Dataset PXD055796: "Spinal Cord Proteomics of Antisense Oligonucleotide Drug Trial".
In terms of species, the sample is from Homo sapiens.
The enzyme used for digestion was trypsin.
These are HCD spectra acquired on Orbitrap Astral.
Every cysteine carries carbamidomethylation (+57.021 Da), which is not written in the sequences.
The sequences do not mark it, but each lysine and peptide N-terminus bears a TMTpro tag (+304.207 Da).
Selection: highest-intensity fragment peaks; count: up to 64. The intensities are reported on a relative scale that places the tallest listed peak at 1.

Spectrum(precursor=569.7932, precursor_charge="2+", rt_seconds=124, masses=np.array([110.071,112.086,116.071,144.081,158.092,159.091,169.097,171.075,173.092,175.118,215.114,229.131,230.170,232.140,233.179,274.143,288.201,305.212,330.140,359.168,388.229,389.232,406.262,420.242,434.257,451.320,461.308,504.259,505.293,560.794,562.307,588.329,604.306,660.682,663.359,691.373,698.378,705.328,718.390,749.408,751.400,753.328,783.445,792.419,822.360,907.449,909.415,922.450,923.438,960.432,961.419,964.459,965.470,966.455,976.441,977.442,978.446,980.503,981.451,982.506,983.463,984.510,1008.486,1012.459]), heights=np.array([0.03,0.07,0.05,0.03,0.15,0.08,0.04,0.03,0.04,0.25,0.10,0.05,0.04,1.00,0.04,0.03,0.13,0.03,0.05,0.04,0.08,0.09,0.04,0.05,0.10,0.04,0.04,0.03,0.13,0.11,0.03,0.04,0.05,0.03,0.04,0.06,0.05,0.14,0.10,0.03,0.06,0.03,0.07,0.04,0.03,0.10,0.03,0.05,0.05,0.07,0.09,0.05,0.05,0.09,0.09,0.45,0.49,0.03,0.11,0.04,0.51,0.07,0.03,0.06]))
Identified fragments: y(1) +R at 175.118; y(2) +G at 232.140; y(6) at 705.328; b(1) +E at 434.257; b(2) +A at 505.293; b(3) +W at 691.373; b(4) +T at 792.419; b(5) +D at 907.449; b(6) +G at 964.459; y(1)-NH3 at 158.092; y(2)-NH3 at 215.114; y(3)-NH3 at 330.140; a(1) at 406.262; p-H2O++ at 560.794; internal-AWT at 359.168; R-NH3 immonium at 112.086; W immonium at 159.091; whole tag at 305.212; b(6) M+1 at 965.470
Hits:
  EAWTDGR	confident
Modified residues: only the fixed ones; Error: -1.8 ppm; From protein: GRB2-associated-binding protein 1 (GAB1, Q13480); Protein's organism: Homo sapiens; Observed mass: 1137.572 Da; Stretches of unproven order: none